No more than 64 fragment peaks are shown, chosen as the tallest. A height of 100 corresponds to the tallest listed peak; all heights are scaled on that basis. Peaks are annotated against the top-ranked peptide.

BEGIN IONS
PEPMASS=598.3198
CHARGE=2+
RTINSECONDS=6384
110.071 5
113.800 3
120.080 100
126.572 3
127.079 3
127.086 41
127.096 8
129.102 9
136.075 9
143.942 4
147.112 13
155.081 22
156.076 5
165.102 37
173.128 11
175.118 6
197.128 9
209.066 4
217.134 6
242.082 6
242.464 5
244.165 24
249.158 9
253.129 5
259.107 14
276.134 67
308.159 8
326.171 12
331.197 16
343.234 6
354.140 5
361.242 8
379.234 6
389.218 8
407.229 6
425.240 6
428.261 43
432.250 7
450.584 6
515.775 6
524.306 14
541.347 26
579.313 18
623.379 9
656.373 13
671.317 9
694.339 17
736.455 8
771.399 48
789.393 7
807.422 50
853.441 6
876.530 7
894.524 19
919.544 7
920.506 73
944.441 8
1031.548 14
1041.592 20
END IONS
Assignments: y1 = 147.112; y2 = 244.165; y3 = 331.197; y5 = 579.313; y6 = 694.339; y7 = 807.422; y8 = 920.506; b2 = 276.134; b3 = 389.218; y1-H2O = 129.102; y9-NH3 = 1031.548; b2-NH3 = 259.107; imm(F) = 120.080
Plausible peptides:
1) FQILDFTSPK, 99%
Modified residues: none
Share of listed intensity explained: 45%
Backbone bonds with an ion: 7 of 9
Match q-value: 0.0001
Order taken from the database: F1-Q2, F6-T7

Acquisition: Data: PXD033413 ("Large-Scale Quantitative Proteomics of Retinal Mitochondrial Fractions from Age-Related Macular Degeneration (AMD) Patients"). The sample originates from Homo sapiens. RPE pellets freeze/thawed, differential centrifugation to organelle-enriched fraction; surfactant cocktail extraction, precipitation, on-pellet tryptic digestion; nano-LC (65 cm C18, 180 min) Orbitrap Fusion Lumos DDA, HCD, 240k MS1 (IonStar label-free). The sample: material: retinal pigment epithelium, organelle-enriched fraction; clinical group: early AMD (Minnesota Grading System stage 2). Proteins were cut into peptides with trypsin. Run on Orbitrap Fusion Lumos.